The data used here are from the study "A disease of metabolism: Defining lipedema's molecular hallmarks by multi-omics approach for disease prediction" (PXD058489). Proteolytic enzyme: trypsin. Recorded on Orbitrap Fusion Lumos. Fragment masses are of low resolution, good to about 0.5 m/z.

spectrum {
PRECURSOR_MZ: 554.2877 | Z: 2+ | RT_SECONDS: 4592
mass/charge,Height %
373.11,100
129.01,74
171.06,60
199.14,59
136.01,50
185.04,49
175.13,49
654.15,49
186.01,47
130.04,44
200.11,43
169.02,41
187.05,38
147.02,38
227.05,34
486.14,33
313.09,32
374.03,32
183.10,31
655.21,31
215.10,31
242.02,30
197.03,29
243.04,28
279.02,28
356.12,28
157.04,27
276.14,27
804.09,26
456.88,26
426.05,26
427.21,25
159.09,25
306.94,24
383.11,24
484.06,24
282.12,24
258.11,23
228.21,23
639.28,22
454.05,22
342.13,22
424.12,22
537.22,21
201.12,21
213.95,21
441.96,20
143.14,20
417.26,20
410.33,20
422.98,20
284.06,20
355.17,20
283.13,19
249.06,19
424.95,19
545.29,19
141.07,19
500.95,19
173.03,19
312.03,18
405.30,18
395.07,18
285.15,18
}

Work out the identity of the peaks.
mz,ion
129.01,y1-H2O
141.07,a2
147.02,y1
169.02,b2
258.11,y2-H2O
276.14,y2
356.12,y3-NH3
373.11,y3
374.03,y3 13C
454.05,b5
486.14,y4
545.29,p-H2O++
654.15,y6

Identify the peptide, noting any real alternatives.
[Gln->pyro-Glu]-QGSPTPALPEK - very strong, 99%

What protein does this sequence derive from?
Tensin-1 (TNS1, Q9HBL0), residues 1483 to 1493.